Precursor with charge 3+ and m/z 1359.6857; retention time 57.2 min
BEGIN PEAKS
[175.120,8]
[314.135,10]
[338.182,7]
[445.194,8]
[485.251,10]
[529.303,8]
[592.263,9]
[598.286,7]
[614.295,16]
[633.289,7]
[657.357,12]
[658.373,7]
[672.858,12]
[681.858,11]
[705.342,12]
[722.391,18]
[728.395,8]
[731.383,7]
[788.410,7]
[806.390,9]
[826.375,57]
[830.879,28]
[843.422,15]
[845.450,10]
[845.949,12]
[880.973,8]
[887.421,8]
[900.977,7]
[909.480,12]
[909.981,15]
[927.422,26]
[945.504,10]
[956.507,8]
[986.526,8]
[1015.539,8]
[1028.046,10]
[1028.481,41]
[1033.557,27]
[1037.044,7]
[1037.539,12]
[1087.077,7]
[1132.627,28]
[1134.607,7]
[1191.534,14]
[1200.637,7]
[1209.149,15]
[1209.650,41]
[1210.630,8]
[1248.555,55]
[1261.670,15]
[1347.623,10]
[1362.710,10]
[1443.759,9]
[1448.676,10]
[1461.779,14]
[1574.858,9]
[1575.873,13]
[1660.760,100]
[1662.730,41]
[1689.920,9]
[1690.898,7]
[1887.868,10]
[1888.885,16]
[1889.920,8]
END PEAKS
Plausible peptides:
  TDLDFLTKVVETVIDAGATTVNIPDTVGYTTPDEFYR 0.99
Precursor error: +4.9 ppm; Explained intensity: 83%; Cleavages seen: 27 of 36; Observed mass: 4076.035 Da
Identified fragments:
* 175.120 = y1
* 338.182 = y2
* 485.251 = y3
* 614.295 = y4
* 826.375 = y6
* 927.422 = y7
* 1028.481 = y8
* 1191.534 = y9
* 1248.555 = y10
* 1347.623 = y11
* 1448.676 = y12
* 1660.760 = y14
* 830.879 = y14^2
* 887.421 = y15^2
* 1887.868 = y16
* 445.194 = b4
* 592.263 = b5
* 705.342 = b6
* 806.390 = b7
* 1033.557 = b9
* 1132.627 = b10
* 1261.670 = b11
* 1362.710 = b12
* 681.858 = b12^2
* 1461.779 = b13
* 1574.858 = b14
* 1689.920 = b15
* 845.450 = b15^2
* 880.973 = b16^2
* 909.480 = b17^2
* 1209.149 = b23^2
* 1443.759 = b28^2
* 1015.539 = b9-H2O
* 672.858 = b12-H2O^2
* 722.391 = b13-H2O^2
* 900.977 = b17-NH3^2
* 986.526 = b19-H2O^2
* 1037.044 = b20-H2O^2
* 1037.539 = b20-NH3^2
* 1087.077 = b21-NH3^2
* 1200.637 = b23-NH3^2
* 314.135 = int PDT
* 633.289 = int PDTVGY
* 845.949 = b15^2 isotope
* 909.981 = b17^2 isotope
* 1209.650 = b23^2 isotope
* 1575.873 = b14 isotope
* 1888.885 = y16 isotope

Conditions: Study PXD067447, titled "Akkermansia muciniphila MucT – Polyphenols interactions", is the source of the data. Species: Akkermansia muciniphila ATCC BAA-835. Conditions of this sample: strain: MucT (ATCC BAA-835); material: cells; medium: basal medium; treatment: vehicle control; time: 12 h. enzyme=trypsin. The mass spectrometer used was Orbitrap Exploris 480, with HCD as the fragmentation method.